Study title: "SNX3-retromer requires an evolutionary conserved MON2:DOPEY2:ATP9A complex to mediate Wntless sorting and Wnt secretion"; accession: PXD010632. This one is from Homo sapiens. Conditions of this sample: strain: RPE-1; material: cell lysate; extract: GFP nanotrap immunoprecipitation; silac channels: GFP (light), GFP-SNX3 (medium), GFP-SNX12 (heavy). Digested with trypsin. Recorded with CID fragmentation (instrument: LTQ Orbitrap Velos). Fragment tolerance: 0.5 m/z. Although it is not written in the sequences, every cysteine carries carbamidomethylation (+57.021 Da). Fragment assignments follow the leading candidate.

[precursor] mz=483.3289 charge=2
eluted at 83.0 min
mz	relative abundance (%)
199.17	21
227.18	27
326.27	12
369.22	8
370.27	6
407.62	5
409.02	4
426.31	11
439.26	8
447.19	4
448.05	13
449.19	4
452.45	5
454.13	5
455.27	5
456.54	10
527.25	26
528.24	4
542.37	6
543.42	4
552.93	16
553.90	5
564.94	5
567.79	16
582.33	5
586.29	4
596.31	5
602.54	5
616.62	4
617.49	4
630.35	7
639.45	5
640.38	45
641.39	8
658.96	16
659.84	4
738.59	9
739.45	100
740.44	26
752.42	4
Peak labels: 426.31 (y4), 527.25 (y5 +T), 640.38 (y6 +I), 739.45 (y7 +V), 227.18 (b2 +LL), 326.27 (b3 +V), 439.26 (b4 +I), 639.45 (b6 +TV), 199.17 (a2), 528.24 (y5 isotope), 641.39 (y6 isotope), 740.44 (y7 isotope)
Proposed sequence: LLVITVATK(+8)
Estimated probability: 70%
Other contenders: LLVLTVATK(+8) 30%
Mass alone cannot separate the I and L versions.
Measured neutral mass: 964.643 Da